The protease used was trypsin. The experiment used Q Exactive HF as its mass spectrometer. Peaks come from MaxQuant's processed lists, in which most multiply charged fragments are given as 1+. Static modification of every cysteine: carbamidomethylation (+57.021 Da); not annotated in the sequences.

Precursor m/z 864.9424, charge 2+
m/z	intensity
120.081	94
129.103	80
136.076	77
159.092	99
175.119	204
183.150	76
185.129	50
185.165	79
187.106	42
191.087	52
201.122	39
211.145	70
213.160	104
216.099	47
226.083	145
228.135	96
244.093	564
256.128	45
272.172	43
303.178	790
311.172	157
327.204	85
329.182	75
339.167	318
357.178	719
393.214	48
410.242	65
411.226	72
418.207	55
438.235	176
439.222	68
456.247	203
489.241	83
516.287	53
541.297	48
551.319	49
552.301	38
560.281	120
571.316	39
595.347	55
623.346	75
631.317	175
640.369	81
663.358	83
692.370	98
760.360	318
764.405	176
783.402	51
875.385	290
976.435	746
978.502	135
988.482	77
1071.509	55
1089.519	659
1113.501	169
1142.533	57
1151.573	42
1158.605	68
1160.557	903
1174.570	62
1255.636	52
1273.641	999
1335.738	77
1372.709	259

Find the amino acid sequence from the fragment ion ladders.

The precursor m/z of 864.9424 at charge 2+ translates to a neutral mass of 1727.870 Da.

With water plus a proton (19.018) as the starting point, the y ladder from the C-terminus reads:
y1 175.119: +156.101 = R
y2 303.178: +128.059 = Q
y3 418.207: +115.029 = D
y4 489.241: +71.034 = A
y5 560.281: +71.040 = A
y6 631.317: +71.036 = A
y7 760.360: +129.043 = E
y8 875.385: +115.025 = D
y9 976.435: +101.050 = T
y10 1089.519: +113.084 = L/I
y11 1160.557: +71.038 = A
y12 1273.641: +113.084 = L/I
y13 1372.709: +99.068 = V
From the last y ion to the whole peptide (MH+): 356.17 = a gap of unknown composition

The b-ion series, read from the N-terminus, with a start of 1.007 (one proton):
b2 244.093: +243.086 = a mass that would fit D + Q, or E + N, or G + W
b3 357.178: +113.085 = L/I
b4 456.247: +99.069 = V
b6 640.369: +184.122 = a mass that would fit A + L/I

These steps get as far as <gap 243.086>LVLALTDEAAADQR, leaving the gaps open. Read L as L or I.

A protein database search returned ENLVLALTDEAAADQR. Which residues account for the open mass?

EN weighs 243.086, for the gap of 243.086.
Its calculated mass is 1727.869 Da, and the precursor gives 1727.870.

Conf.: 99%
Identified fragments: y1 = 175.119, y2 = 303.178, y3 = 418.207, y4 = 489.241, y5 = 560.281, y6 = 631.317, y7 = 760.360, y8 = 875.385, y9 = 976.435, y10 = 1089.519, y11 = 1160.557, y12 = 1273.641, y13 = 1372.709, b2 = 244.093, b3 = 357.178, b4 = 456.247, b6 = 640.369, y10-H2O = 1071.509, y12-H2O = 1255.636, b2-H2O = 226.083, b3-H2O = 339.167, b4-H2O = 438.235, b4-NH3 = 439.222, b5-H2O = 551.319, b5-NH3 = 552.301, b6-NH3 = 623.346, a2 = 216.099, a3 = 329.182, int LA = 185.129, int LV-CO = 185.165, int LV = 213.160, int NL = 228.135, int NLV = 327.204